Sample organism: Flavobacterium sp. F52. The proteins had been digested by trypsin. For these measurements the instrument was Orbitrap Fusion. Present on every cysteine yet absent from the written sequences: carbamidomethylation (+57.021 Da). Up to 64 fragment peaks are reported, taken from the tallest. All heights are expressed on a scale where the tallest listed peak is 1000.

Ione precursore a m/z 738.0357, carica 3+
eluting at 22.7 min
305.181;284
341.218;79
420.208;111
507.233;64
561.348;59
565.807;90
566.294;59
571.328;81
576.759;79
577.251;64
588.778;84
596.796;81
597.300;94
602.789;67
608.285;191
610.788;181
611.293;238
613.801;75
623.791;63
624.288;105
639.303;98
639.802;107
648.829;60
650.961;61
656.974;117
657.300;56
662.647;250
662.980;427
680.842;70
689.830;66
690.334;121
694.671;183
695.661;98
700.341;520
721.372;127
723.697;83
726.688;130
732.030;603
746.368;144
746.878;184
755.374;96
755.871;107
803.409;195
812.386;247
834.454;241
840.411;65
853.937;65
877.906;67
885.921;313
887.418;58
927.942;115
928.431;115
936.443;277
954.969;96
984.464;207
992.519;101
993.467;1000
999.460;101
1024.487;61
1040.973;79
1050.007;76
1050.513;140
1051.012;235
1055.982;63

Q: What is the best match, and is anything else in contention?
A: ILNTFNHENHGTLITSN(deam)SAK
Confidence: 98%
Lower-ranked matches: -

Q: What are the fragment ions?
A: {"y18(2+)": 993.467, "parent-H2O(3+)": 732.030, "y19(3+)": 700.341, "y18(3+) M+1": 662.980, "y16(2+)": 885.921, "y3": 305.181, "y17(2+)": 936.443, "y18(3+)": 662.647, "y15(2+)": 812.386, "y8": 834.454, "b10(2+) M+1": 611.293, "y19(2+) M+2": 1051.012, "y18-H2O(2+)": 984.464, "y6": 608.285, "b10(2+)": 610.788, "b13(2+)": 746.368, "y19(2+) M+1": 1050.513, "y7": 721.372, "y4": 420.208, "b11(2+) M+1": 639.802, "y10": 992.519, "b11(2+)": 639.303, "b5-H2O": 571.328, "b3": 341.218, "y19(2+)": 1050.007, "y12-NH3(2+)": 613.801, "b12(2+)": 689.830, "b19-H2O(2+)": 1024.487}